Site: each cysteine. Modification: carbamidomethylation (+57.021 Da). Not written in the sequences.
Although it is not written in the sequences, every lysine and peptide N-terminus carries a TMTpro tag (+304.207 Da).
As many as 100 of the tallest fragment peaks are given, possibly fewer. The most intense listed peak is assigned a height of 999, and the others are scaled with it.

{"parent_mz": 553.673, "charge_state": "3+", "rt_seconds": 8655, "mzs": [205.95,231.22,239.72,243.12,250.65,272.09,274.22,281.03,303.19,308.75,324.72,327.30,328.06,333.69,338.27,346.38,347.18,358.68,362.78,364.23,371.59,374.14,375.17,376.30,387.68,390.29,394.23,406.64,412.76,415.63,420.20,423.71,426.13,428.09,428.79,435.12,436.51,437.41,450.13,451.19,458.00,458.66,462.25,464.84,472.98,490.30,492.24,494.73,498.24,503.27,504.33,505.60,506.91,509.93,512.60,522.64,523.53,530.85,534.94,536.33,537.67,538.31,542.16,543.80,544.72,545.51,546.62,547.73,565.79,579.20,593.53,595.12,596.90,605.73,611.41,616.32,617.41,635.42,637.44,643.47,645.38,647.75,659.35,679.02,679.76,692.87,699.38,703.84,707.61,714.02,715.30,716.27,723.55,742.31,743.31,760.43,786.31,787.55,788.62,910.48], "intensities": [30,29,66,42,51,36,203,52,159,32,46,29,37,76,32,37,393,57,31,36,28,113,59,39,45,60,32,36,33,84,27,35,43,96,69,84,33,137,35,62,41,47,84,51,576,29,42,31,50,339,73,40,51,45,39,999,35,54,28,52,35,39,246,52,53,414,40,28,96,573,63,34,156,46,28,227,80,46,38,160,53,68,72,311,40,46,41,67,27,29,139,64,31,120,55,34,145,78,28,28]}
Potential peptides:
1. LLQTIAVLEAQR (confidence 0.90)
Modified residues: only the fixed ones; Formula: C68[13C]7H132N18[15N]2O21; Bonds covered: 8 of 11; From protein: ZZ-type zinc finger-containing protein 3 (ZZZ3, Q8IYH5)
Annotated peaks: y2 at 303.19 | y3 at 374.14 | y4 at 503.27 | y5 at 616.32 | y6 at 715.30 | y7 at 786.31 | b3 at 659.35 | b4 at 760.43 | b5(2+) at 437.41 | b6(2+) at 472.98 | b7(2+) at 522.64 | b8(2+) at 579.20 | b9(2+) at 643.47 | b10(2+) at 679.02 | y4 iso1 at 504.33 | y5 iso1 at 617.41 | y6 iso1 at 716.27

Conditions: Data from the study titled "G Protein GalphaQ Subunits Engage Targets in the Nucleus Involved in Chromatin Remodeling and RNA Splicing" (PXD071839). The sample derives from Homo sapiens. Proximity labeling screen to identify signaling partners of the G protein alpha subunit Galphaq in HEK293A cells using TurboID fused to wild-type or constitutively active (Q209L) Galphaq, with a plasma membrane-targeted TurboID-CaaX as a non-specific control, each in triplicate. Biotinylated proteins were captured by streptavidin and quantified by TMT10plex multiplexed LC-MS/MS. Experimental condition: strain: HEK293A; material: cells; extract: streptavidin pulldown of biotinylated proteins; multiplexed conditions: Galphaq(Q209L)-TurboID, Galphaq(wild type)-TurboID, TurboID-CaaX control. Enzymatic digestion was performed using trypsin. Fragmentation: CID; instrument: Orbitrap Fusion. Low-resolution MS/MS; allow 0.5 m/z on fragment masses.